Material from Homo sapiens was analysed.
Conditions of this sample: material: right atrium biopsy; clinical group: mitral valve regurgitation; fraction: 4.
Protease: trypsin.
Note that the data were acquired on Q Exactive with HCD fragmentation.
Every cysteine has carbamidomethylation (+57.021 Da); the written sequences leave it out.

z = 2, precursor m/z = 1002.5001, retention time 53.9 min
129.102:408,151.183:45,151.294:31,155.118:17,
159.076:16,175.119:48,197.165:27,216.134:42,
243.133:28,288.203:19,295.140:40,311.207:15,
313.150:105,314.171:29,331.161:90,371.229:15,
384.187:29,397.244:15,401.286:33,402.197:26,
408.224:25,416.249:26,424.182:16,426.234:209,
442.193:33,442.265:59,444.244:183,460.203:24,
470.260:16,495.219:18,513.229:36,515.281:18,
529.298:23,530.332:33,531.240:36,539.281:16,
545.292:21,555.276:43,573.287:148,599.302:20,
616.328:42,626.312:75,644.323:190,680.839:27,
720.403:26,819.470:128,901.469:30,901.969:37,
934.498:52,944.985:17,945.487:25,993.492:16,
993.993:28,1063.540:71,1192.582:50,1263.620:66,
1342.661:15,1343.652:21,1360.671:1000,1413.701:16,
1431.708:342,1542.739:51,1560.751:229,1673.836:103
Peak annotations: {"175.119": "y1 +R", "288.203": "y2 +L", "401.286": "y3 +I", "530.332": "y4 +E", "720.403": "y5 +W(+3.99)", "819.470": "y6 +V", "934.498": "y7 +D", "1063.540": "y8 +E", "1192.582": "y9 +E", "1263.620": "y10 +A", "1360.671": "y11 +P", "680.839": "y11++", "1431.708": "y12 +A", "1560.751": "y13 +E", "1673.836": "y14 +L", "901.469": "y15++ +K", "944.985": "y16++ +S", "331.161": "b3 +DSK", "444.244": "b4 +L", "573.287": "b5 +E", "644.323": "b6 +A", "1342.661": "y11-H2O", "1343.652": "y11-NH3", "1413.701": "y12-H2O", "1542.739": "y13-H2O", "313.150": "b3-H2O", "426.234": "b4-H2O", "555.276": "b5-H2O", "626.312": "b6-H2O", "416.249": "a4", "545.292": "a5", "616.328": "a6", "993.492": "parent-H2O++", "993.993": "parent-NH3++", "216.134": "int(SK)", "243.133": "int(LE)", "314.171": "int(LEA)", "371.229": "int(KLE)", "442.265": "int(KLEA)", "901.969": "y15++ 13C", "945.487": "y16++ 13C"}
Candidates, best first: {"DSKLEAPAEEDVW(+3.99)EILR": 0.90}
Chemical formula: C87H138N22O32
Precursor error: +0.4 ppm
Matched intensity: 80%
Bond coverage: 16 of 16
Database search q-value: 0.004
Measured neutral mass: 2002.986 Da